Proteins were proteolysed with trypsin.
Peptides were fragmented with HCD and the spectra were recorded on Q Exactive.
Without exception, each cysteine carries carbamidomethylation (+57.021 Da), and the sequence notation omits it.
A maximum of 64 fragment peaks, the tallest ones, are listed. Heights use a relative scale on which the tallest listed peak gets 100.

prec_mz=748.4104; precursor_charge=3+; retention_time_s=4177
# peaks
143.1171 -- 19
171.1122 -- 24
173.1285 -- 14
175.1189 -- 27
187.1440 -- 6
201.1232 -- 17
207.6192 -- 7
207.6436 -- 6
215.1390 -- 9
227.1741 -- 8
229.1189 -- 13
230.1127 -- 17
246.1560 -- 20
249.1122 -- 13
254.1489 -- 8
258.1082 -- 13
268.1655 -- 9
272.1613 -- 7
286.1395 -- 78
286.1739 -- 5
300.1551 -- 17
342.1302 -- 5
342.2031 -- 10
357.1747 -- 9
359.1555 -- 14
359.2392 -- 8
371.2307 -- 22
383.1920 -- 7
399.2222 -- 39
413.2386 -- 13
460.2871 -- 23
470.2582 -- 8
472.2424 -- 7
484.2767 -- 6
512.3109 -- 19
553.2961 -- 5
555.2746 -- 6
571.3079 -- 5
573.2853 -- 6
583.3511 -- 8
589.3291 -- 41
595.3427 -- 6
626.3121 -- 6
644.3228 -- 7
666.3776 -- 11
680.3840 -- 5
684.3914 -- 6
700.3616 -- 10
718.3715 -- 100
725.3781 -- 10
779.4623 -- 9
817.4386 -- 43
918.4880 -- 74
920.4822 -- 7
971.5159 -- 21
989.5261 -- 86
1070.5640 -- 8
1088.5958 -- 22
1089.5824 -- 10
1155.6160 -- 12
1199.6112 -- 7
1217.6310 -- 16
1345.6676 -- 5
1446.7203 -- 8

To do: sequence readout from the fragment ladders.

A neutral mass of 2242.209 Da follows from the precursor at m/z 748.4104 with charge 3+.

Take water plus a proton (19.018) as the start and read the y series from the C-terminus:
y1 175.1189: +156.1011 = R
y2 246.1560: +71.0371 = A
y3 359.2392: +113.0832 = L/I
y4 460.2871: +101.0479 = T
y5 589.3291: +129.0420 = E
y6 718.3715: +129.0424 = E
y7 817.4386: +99.0671 = V
y8 918.4880: +101.0494 = T
y9 989.5261: +71.0381 = A
y10 1088.5958: +99.0697 = V
y11 1217.6310: +129.0352 = E
Taking the last y ion from MH+ leaves 1025.59 = a stretch of undetermined residues

Start at 1.007 (a proton) and follow the b series from the N-terminus:
b2 171.1122: +170.1049 = maybe A + V, or G + L/I; order not shown
b3 286.1395: +115.0273 = D
b4 399.2222: +113.0827 = L/I
b5 512.3109: +113.0887 = L/I
b6 583.3511: +71.0402 = A
b7 684.3914: +101.0403 = T
b ion 1155.6160: +471.2246 = a stretch of undetermined residues

Between the cleavages of b 684.3914 and y 1217.6310, by the precursor mass: 342.20 = a stretch of undetermined residues

Partial sequence: <170.1049>DLLAT<342.20>EVATVEETLAR. Each L may be isoleucine.

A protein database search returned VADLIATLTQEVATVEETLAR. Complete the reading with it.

The gap of 170.1049 is VA, calculated 170.106.
The gap of 342.20 is LTQ, calculated 342.190.
Peptide mass: 2242.206 Da (calculated).

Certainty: 99%
Fragment annotation: 175.1189 (y1), 246.1560 (y2), 359.2392 (y3), 460.2871 (y4), 589.3291 (y5), 718.3715 (y6), 817.4386 (y7), 918.4880 (y8), 989.5261 (y9), 1088.5958 (y10), 1217.6310 (y11), 171.1122 (b2), 286.1395 (b3), 399.2222 (b4), 512.3109 (b5), 583.3511 (b6), 684.3914 (b7), 1155.6160 (b11), 700.3616 (y6-H2O), 971.5159 (y9-H2O), 1199.6112 (y11-H2O), 666.3776 (b7-H2O), 779.4623 (b8-H2O), 143.1171 (a2), 371.2307 (a4), 173.1285 (int. TV-CO), 187.1440 (int. TL-CO), 201.1232 (int. TV), 215.1390 (int. TL), 227.1741 (int. LI), 229.1189 (int. DL), 230.1127 (int. TQ), 254.1489 (int. VAT-H2O), 258.1082 (int. QE), 268.1655 (int. IAT-H2O), 272.1613 (int. VAT), 286.1739 (int. IAT), 300.1551 (int. ADL), 342.2031 (int. DLI), 357.1747 (int. QEV), 359.1555 (int. TQE), 413.2386 (int. ADLI), 472.2424 (int. LTQE)